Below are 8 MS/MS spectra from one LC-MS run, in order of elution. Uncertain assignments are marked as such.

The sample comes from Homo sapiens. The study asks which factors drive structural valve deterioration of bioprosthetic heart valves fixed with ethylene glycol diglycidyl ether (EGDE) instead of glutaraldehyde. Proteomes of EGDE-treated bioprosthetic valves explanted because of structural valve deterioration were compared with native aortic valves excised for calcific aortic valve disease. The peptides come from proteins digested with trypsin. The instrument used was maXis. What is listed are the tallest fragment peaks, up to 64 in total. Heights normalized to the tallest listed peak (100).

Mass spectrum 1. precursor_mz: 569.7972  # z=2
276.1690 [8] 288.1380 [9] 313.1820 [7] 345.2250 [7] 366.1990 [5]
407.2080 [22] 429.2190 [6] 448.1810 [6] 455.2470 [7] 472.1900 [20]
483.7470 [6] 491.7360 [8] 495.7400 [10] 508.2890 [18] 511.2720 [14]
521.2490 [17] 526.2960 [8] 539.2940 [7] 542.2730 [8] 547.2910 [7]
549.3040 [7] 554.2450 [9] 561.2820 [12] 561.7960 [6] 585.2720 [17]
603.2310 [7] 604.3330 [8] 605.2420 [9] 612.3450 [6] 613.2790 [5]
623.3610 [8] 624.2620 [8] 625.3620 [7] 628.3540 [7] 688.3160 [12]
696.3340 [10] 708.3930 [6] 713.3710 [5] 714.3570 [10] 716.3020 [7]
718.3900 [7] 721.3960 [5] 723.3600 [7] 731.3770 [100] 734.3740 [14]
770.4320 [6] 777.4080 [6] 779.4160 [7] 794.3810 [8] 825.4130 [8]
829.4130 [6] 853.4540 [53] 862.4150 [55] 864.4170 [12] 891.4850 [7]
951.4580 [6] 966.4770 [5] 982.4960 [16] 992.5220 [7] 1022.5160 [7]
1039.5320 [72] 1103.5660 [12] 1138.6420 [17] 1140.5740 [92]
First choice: VGEYS(-18.01)LYIGR (moderate)
Observed mass: 1137.580 Da
Peak identities:
276.1690 [8][?] 288.1380 [9][?] 313.1820 [7][?] 345.2250 [7][y3] 366.1990 [5][?]
407.2080 [22][?] 429.2190 [6][?] 448.1810 [6][?] 455.2470 [7][?] 472.1900 [20][?]
483.7470 [6][?] 491.7360 [8][?] 495.7400 [10][?] 508.2890 [18][y4] 511.2720 [14][?]
521.2490 [17][?] 526.2960 [8][?] 539.2940 [7][?] 542.2730 [8][?] 547.2910 [7][?]
549.3040 [7][?] 554.2450 [9][?] 561.2820 [12][precursor-NH3++] 561.7960 [6][?] 585.2720 [17][?]
603.2310 [7][?] 604.3330 [8][?] 605.2420 [9][?] 612.3450 [6][?] 613.2790 [5][?]
623.3610 [8][?] 624.2620 [8][?] 625.3620 [7][?] 628.3540 [7][?] 688.3160 [12][?]
696.3340 [10][?] 708.3930 [6][?] 713.3710 [5][?] 714.3570 [10][?] 716.3020 [7][?]
718.3900 [7][?] 721.3960 [5][?] 723.3600 [7][?] 731.3770 [100][?] 734.3740 [14][?]
770.4320 [6][?] 777.4080 [6][?] 779.4160 [7][?] 794.3810 [8][b7] 825.4130 [8][?]
829.4130 [6][?] 853.4540 [53][y7] 862.4150 [55][?] 864.4170 [12][?] 891.4850 [7][?]
951.4580 [6][?] 966.4770 [5][?] 982.4960 [16][y8] 992.5220 [7][?] 1022.5160 [7][?]
1039.5320 [72][y9] 1103.5660 [12][?] 1138.6420 [17][?] 1140.5740 [92][?]

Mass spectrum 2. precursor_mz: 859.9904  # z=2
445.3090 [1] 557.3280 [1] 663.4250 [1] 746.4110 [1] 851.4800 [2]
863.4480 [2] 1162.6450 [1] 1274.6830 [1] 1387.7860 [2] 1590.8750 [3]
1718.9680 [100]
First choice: KVESLQEEIAFLK(+57.02)K (very low)
Observed mass: 1717.966 Da
Peak identities:
445.3090 [1][y3] 557.3280 [1][b5] 663.4250 [1][y5] 746.4110 [1][y12++] 851.4800 [2][precursor-NH3++]
863.4480 [2][?] 1162.6450 [1][y9] 1274.6830 [1][b11] 1387.7860 [2][?] 1590.8750 [3][y13]
1718.9680 [100][precursor]

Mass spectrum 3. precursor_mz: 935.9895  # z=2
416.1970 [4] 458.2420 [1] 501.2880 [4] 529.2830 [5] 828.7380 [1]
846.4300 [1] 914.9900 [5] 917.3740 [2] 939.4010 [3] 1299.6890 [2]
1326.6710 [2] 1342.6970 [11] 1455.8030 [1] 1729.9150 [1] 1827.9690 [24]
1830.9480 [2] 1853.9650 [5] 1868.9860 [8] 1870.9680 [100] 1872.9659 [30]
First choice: AAC(+57.02)LLPK(+43.01)LDELRDEGK (very low)
Observed mass: 1869.964 Da
Peak identities:
416.1970 [4][b4] 458.2420 [1][?] 501.2880 [4][a5] 529.2830 [5][b5] 828.7380 [1][?]
846.4300 [1][y7] 914.9900 [5][?] 917.3740 [2][?] 939.4010 [3][?] 1299.6890 [2][?]
1326.6710 [2][?] 1342.6970 [11][y11] 1455.8030 [1][y12] 1729.9150 [1][?] 1827.9690 [24][?]
1830.9480 [2][?] 1853.9650 [5][?] 1868.9860 [8][?] 1870.9680 [100][precursor] 1872.9659 [30][?]

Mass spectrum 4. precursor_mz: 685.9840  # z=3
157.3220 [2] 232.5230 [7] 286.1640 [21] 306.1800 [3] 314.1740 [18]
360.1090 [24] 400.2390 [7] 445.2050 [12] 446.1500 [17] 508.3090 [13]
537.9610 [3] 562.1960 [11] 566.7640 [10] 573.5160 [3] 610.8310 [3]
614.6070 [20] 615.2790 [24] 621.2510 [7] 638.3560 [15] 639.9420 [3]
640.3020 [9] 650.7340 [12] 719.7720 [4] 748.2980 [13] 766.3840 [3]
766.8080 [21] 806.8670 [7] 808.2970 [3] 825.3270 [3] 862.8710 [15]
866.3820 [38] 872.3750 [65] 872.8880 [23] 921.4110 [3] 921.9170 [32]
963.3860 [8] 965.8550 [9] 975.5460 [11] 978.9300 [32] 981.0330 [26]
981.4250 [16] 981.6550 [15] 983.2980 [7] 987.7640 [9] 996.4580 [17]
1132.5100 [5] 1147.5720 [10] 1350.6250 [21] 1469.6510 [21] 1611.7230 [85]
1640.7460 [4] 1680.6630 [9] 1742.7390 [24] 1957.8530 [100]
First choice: VDVMC(+57.02)TAFHDNEETFLK (high)
Modified residues: carbamidomethylation on C5; Observed mass: 2054.930 Da
Peak identities:
157.3220 [2][?] 232.5230 [7][?] 286.1640 [21][?] 306.1800 [3][?] 314.1740 [18][b3]
360.1090 [24][?] 400.2390 [7][?] 445.2050 [12][b4] 446.1500 [17][?] 508.3090 [13][y4]
537.9610 [3][?] 562.1960 [11][?] 566.7640 [10][y9++] 573.5160 [3][?] 610.8310 [3][?]
614.6070 [20][y15+++] 615.2790 [24][?] 621.2510 [7][?] 638.3560 [15][?] 639.9420 [3][?]
640.3020 [9][y10++] 650.7340 [12][?] 719.7720 [4][?] 748.2980 [13][?] 766.3840 [3][y6]
766.8080 [21][?] 806.8670 [7][?] 808.2970 [3][?] 825.3270 [3][b14++] 862.8710 [15][y14-H2O++]
866.3820 [38][?] 872.3750 [65][?] 872.8880 [23][?] 921.4110 [3][y15++] 921.9170 [32][?]
963.3860 [8][?] 965.8550 [9][?] 975.5460 [11][?] 978.9300 [32][y16++] 981.0330 [26][?]
981.4250 [16][?] 981.6550 [15][?] 983.2980 [7][?] 987.7640 [9][?] 996.4580 [17][?]
1132.5100 [5][y9] 1147.5720 [10][?] 1350.6250 [21][y11] 1469.6510 [21][?] 1611.7230 [85][y13]
1640.7460 [4][?] 1680.6630 [9][?] 1742.7390 [24][y14] 1957.8530 [100][?]

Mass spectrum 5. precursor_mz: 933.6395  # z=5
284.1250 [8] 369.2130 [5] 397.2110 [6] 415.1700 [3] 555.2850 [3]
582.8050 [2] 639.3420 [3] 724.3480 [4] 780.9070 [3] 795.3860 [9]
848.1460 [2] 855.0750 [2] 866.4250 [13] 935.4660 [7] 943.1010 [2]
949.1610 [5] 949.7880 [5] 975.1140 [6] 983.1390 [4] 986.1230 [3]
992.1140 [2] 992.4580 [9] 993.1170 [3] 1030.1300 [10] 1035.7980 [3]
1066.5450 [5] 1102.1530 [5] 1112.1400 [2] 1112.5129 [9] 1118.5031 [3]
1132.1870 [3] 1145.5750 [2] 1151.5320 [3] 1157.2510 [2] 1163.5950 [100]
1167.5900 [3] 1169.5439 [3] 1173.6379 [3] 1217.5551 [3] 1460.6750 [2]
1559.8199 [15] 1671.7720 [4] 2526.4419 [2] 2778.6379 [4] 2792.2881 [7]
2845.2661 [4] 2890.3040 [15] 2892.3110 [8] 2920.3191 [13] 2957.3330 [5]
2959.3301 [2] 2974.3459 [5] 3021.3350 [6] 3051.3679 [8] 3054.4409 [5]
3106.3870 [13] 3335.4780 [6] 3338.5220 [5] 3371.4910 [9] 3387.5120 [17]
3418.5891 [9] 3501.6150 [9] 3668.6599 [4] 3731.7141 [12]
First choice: LK(+162.05)EC(+57.02)C(+57.02)EKPLLEKSHC(+57.02)IAEVENDEMPADLPSLAADFVESK (very low) or LKEC(+57.02)C(+57.02)EKPLLEK(+162.05)SHC(+57.02)IAEVENDEMPADLPSLAADFVESK (very low)
The site of the modification is ambiguous.
Observed mass: 4663.161 Da
Peak identities, assuming the first:
284.1250 [8][int(PAD)] 369.2130 [5][int(PSLA)] 397.2110 [6][int(PADL)] 415.1700 [3][?] 555.2850 [3][?]
582.8050 [2][?] 639.3420 [3][?] 724.3480 [4][y6] 780.9070 [3][?] 795.3860 [9][y7]
848.1460 [2][?] 855.0750 [2][?] 866.4250 [13][y8] 935.4660 [7][?] 943.1010 [2][?]
949.1610 [5][?] 949.7880 [5][?] 975.1140 [6][?] 983.1390 [4][?] 986.1230 [3][?]
992.1140 [2][b23+++] 992.4580 [9][?] 993.1170 [3][?] 1030.1300 [10][?] 1035.7980 [3][b24+++]
1066.5450 [5][y10] 1102.1530 [5][?] 1112.1400 [2][?] 1112.5129 [9][?] 1118.5031 [3][?]
1132.1870 [3][?] 1145.5750 [2][y11-H2O] 1151.5320 [3][?] 1157.2510 [2][?] 1163.5950 [100][y11]
1167.5900 [3][?] 1169.5439 [3][?] 1173.6379 [3][?] 1217.5551 [3][?] 1460.6750 [2][?]
1559.8199 [15][y15] 1671.7720 [4][?] 2526.4419 [2][?] 2778.6379 [4][?] 2792.2881 [7][?]
2845.2661 [4][b22] 2890.3040 [15][?] 2892.3110 [8][?] 2920.3191 [13][?] 2957.3330 [5][b23-NH3]
2959.3301 [2][?] 2974.3459 [5][b23] 3021.3350 [6][?] 3051.3679 [8][?] 3054.4409 [5][?]
3106.3870 [13][?] 3335.4780 [6][?] 3338.5220 [5][?] 3371.4910 [9][b27-NH3] 3387.5120 [17][?]
3418.5891 [9][?] 3501.6150 [9][b28] 3668.6599 [4][b30-NH3] 3731.7141 [12][?]

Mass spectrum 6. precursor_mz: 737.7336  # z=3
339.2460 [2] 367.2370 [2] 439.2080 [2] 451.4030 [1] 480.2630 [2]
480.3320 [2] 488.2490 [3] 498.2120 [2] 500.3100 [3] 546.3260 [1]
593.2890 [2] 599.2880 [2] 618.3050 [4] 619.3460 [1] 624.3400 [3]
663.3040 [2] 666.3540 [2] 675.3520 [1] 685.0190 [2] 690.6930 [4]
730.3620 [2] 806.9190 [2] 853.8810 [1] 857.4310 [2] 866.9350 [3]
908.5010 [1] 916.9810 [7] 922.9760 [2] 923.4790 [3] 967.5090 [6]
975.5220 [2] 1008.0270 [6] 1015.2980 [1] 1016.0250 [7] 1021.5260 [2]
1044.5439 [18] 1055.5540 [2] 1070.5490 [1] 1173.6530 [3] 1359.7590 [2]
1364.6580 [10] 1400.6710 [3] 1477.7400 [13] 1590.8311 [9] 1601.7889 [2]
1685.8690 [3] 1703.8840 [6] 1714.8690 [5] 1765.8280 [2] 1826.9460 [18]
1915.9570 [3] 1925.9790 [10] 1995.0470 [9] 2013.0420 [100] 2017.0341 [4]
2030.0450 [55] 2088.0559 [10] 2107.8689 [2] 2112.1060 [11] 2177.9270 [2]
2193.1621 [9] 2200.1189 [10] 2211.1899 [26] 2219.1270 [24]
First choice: VVSVLTVLHQDWLN(-17.03)GKEYK (very low) or VVSVLTVLHQ(-17.03)DWLNGKEYK (very low)
The site of the modification is ambiguous.
Observed mass: 2210.179 Da
Peak identities, assuming the first:
339.2460 [2][?] 367.2370 [2][b4-H2O] 439.2080 [2][?] 451.4030 [1][?] 480.2630 [2][?]
480.3320 [2][?] 488.2490 [3][?] 498.2120 [2][?] 500.3100 [3][?] 546.3260 [1][?]
593.2890 [2][?] 599.2880 [2][?] 618.3050 [4][?] 619.3460 [1][?] 624.3400 [3][y5]
663.3040 [2][?] 666.3540 [2][?] 675.3520 [1][?] 685.0190 [2][?] 690.6930 [4][?]
730.3620 [2][?] 806.9190 [2][y13++] 853.8810 [1][?] 857.4310 [2][y14++] 866.9350 [3][?]
908.5010 [1][?] 916.9810 [7][?] 922.9760 [2][?] 923.4790 [3][?] 967.5090 [6][?]
975.5220 [2][?] 1008.0270 [6][?] 1015.2980 [1][?] 1016.0250 [7][?] 1021.5260 [2][?]
1044.5439 [18][?] 1055.5540 [2][?] 1070.5490 [1][?] 1173.6530 [3][b11-H2O] 1359.7590 [2][b12-H2O]
1364.6580 [10][?] 1400.6710 [3][y11] 1477.7400 [13][?] 1590.8311 [9][?] 1601.7889 [2][?]
1685.8690 [3][?] 1703.8840 [6][?] 1714.8690 [5][?] 1765.8280 [2][?] 1826.9460 [18][y15]
1915.9570 [3][?] 1925.9790 [10][y16] 1995.0470 [9][y17-H2O] 2013.0420 [100][y17] 2017.0341 [4][?]
2030.0450 [55][?] 2088.0559 [10][?] 2107.8689 [2][?] 2112.1060 [11][y18] 2177.9270 [2][?]
2193.1621 [9][?] 2200.1189 [10][?] 2211.1899 [26][precursor] 2219.1270 [24][?]

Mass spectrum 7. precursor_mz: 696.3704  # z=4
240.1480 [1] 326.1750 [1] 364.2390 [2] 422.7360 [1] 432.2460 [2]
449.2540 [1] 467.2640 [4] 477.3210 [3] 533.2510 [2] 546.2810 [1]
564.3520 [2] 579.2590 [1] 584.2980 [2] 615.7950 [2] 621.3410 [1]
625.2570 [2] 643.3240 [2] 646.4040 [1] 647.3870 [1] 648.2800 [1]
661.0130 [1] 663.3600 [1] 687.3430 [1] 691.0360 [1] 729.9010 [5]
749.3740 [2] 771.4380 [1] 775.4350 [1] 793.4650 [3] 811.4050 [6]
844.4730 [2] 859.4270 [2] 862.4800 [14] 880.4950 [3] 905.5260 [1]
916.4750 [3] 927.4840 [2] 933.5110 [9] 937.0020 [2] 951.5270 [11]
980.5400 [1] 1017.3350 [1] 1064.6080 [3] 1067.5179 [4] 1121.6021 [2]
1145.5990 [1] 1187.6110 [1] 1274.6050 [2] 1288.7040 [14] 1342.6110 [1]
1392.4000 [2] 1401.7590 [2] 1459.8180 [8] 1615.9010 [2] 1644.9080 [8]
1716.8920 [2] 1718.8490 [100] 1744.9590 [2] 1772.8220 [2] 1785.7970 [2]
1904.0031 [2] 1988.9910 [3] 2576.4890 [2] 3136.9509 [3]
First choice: IHLISTQSAIPYALRVELEDWN(+0.98)GR (low)
Observed mass: 2781.452 Da
Peak identities:
240.1480 [1][?] 326.1750 [1][?] 364.2390 [2][b3] 422.7360 [1][?] 432.2460 [2][?]
449.2540 [1][?] 467.2640 [4][b9-H2O++] 477.3210 [3][b4] 533.2510 [2][y4] 546.2810 [1][?]
564.3520 [2][b5] 579.2590 [1][?] 584.2980 [2][?] 615.7950 [2][?] 621.3410 [1][?]
625.2570 [2][?] 643.3240 [2][?] 646.4040 [1][?] 647.3870 [1][b6-H2O] 648.2800 [1][y5]
661.0130 [1][?] 663.3600 [1][?] 687.3430 [1][?] 691.0360 [1][?] 729.9010 [5][?]
749.3740 [2][?] 771.4380 [1][?] 775.4350 [1][b7-H2O] 793.4650 [3][b7] 811.4050 [6][y13++]
844.4730 [2][?] 859.4270 [2][?] 862.4800 [14][b8-H2O] 880.4950 [3][b8] 905.5260 [1][?]
916.4750 [3][y15++] 927.4840 [2][?] 933.5110 [9][b9-H2O] 937.0020 [2][?] 951.5270 [11][b9]
980.5400 [1][?] 1017.3350 [1][?] 1064.6080 [3][b10] 1067.5179 [4][?] 1121.6021 [2][?]
1145.5990 [1][?] 1187.6110 [1][?] 1274.6050 [2][y10] 1288.7040 [14][?] 1342.6110 [1][?]
1392.4000 [2][?] 1401.7590 [2][?] 1459.8180 [8][?] 1615.9010 [2][?] 1644.9080 [8][?]
1716.8920 [2][?] 1718.8490 [100][y14] 1744.9590 [2][?] 1772.8220 [2][?] 1785.7970 [2][?]
1904.0031 [2][?] 1988.9910 [3][?] 2576.4890 [2][?] 3136.9509 [3][?]

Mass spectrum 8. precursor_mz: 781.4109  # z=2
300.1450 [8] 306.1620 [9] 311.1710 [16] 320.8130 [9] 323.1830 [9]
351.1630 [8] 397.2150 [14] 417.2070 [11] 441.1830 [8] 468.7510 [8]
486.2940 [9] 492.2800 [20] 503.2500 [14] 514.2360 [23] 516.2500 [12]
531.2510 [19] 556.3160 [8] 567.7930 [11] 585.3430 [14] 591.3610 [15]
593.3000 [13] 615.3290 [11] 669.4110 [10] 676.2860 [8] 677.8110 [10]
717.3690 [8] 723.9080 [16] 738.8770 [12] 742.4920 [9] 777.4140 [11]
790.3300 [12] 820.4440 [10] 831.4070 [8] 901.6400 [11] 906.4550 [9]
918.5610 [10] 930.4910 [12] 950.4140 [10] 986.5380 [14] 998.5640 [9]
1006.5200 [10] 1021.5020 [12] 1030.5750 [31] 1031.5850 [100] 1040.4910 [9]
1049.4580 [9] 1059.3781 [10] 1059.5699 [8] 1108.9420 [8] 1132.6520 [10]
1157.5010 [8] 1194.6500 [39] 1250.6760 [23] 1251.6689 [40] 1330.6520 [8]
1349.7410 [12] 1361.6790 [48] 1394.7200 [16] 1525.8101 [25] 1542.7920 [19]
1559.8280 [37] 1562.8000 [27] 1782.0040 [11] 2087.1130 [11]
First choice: NPVGYPLAWQ(+0.98)FLR (very low)
Observed mass: 1560.807 Da
Peak identities:
300.1450 [8][?] 306.1620 [9][?] 311.1710 [16][b3] 320.8130 [9][?] 323.1830 [9][?]
351.1630 [8][b4-NH3] 397.2150 [14][?] 417.2070 [11][?] 441.1830 [8][?] 468.7510 [8][?]
486.2940 [9][?] 492.2800 [20][?] 503.2500 [14][?] 514.2360 [23][b5-NH3] 516.2500 [12][?]
531.2510 [19][b5] 556.3160 [8][?] 567.7930 [11][?] 585.3430 [14][?] 591.3610 [15][?]
593.3000 [13][?] 615.3290 [11][?] 669.4110 [10][?] 676.2860 [8][?] 677.8110 [10][?]
717.3690 [8][?] 723.9080 [16][?] 738.8770 [12][?] 742.4920 [9][?] 777.4140 [11][?]
790.3300 [12][?] 820.4440 [10][?] 831.4070 [8][?] 901.6400 [11][?] 906.4550 [9][?]
918.5610 [10][?] 930.4910 [12][?] 950.4140 [10][?] 986.5380 [14][?] 998.5640 [9][?]
1006.5200 [10][?] 1021.5020 [12][?] 1030.5750 [31][?] 1031.5850 [100][y8] 1040.4910 [9][?]
1049.4580 [9][?] 1059.3781 [10][?] 1059.5699 [8][?] 1108.9420 [8][?] 1132.6520 [10][?]
1157.5010 [8][?] 1194.6500 [39][y9] 1250.6760 [23][?] 1251.6689 [40][y10] 1330.6520 [8][?]
1349.7410 [12][?] 1361.6790 [48][?] 1394.7200 [16][?] 1525.8101 [25][?] 1542.7920 [19][?]
1559.8280 [37][?] 1562.8000 [27][?] 1782.0040 [11][?] 2087.1130 [11][?]